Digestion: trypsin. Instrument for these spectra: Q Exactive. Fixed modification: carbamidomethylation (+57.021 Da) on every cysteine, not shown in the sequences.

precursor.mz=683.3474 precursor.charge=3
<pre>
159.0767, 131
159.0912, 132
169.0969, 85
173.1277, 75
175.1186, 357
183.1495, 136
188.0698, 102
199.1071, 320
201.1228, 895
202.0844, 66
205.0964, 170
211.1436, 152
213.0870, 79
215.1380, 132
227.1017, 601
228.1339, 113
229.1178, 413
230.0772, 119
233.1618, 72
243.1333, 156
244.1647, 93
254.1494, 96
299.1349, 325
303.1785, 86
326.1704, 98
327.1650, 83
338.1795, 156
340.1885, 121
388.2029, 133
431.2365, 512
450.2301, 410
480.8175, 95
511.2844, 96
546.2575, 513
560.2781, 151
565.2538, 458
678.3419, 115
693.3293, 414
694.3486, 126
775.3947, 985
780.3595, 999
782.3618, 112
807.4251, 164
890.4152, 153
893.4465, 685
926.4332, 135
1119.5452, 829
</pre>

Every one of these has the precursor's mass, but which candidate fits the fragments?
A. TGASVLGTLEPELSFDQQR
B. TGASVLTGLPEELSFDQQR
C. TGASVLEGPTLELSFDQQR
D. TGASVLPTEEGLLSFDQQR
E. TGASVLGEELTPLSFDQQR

A fits best. How many b and y ions match? 10 for A, 8 for B, 8 for C, 8 for D and 8 for E.

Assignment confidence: 0.99
Labelled peaks:
ion	m/z
b2+	159.0767
int LS-CO	173.1277
y1+	175.1186
int EP-CO	199.1071
int LS	201.1228
int TL	215.1380
int EP	227.1017
int LE	243.1333
b4-H2O+	299.1349
y2+	303.1785
int LEP	340.1885
y3+	431.2365
b6-H2O+	511.2844
y4+	546.2575
y9++	560.2781
y5+	693.3293
y6+	780.3595
y7+	893.4465
y9+	1119.5452